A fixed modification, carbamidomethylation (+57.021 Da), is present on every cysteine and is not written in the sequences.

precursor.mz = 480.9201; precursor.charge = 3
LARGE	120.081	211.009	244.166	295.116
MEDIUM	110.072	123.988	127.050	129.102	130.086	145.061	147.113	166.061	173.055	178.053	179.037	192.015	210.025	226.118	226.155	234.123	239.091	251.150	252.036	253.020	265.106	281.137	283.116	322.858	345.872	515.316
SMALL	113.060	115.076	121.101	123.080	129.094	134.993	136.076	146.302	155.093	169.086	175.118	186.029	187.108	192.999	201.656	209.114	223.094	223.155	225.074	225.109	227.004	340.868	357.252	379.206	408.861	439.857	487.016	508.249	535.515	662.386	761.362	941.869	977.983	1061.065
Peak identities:
110.072  H immonium
120.081  F immonium
129.102  y1-H2O
130.086  y1-NH3
145.061  a2
147.113  y1
173.055  b2
226.155  y2-H2O
244.166  y2
357.252  y3
379.206  internal LHQ
508.249  internal LHQE
515.316  y5
662.386  y6
761.362  b7-H2O
Putative IDs:
#1 DGVLHQEFGTLPK, 0.99
Monoisotopic mass: 1439.7409 Da | Precursor mass error: -1.7 ppm | Explained intensity: 30% | Cleavages seen: 6 of 12 | Stretches of unproven order: D1-G2, V3-E7, G9-T10

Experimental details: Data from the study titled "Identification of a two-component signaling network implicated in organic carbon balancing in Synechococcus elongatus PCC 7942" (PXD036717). organism=Synechococcus elongatus PCC 7942 = FACHB-805. Conditions of this sample: strain: PCC 7942; material: cells; genotype: sucrose export strain (CscB-SPS); extract: streptavidin-enriched biotinylated proteins; comparison: RpaA-APEX2 bait versus parent strain without fusion. Proteins were subjected to digestion with trypsin. The data come from Q Exactive. Note that fragments of known charge are reported as if singly charged.